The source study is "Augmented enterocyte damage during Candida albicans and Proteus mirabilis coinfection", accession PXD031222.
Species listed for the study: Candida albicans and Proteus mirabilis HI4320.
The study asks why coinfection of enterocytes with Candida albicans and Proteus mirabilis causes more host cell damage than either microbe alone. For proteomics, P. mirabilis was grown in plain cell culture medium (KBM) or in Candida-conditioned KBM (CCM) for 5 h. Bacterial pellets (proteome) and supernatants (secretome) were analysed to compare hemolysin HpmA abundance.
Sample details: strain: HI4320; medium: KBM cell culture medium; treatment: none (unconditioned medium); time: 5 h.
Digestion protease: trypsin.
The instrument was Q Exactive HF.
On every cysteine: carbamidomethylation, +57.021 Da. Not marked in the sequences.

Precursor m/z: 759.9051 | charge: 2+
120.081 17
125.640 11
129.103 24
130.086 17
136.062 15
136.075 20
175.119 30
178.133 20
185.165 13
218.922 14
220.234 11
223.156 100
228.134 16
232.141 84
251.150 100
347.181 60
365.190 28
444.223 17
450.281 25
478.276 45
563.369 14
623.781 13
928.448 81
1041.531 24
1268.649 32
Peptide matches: {"HLNILPGQTTPDGR": "secure"}
Molecular formula: C65H107N21O21; Monoisotopic mass: 1517.7950 Da; Precursor mass error: +0.4 ppm; Explained intensity: 77%; Cleavages seen: 7 of 13; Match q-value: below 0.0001; Organism: Proteus mirabilis; Measured neutral mass: 1517.796 Da
Annotation: 175.119 y1, 223.156 a2, 228.134 internal LN, 232.141 y2, 251.150 b2, 347.181 b3-H2O, 365.190 b3, 444.223 y4, 450.281 a4, 478.276 b4, 928.448 y9, 1041.531 y10, 1268.649 y12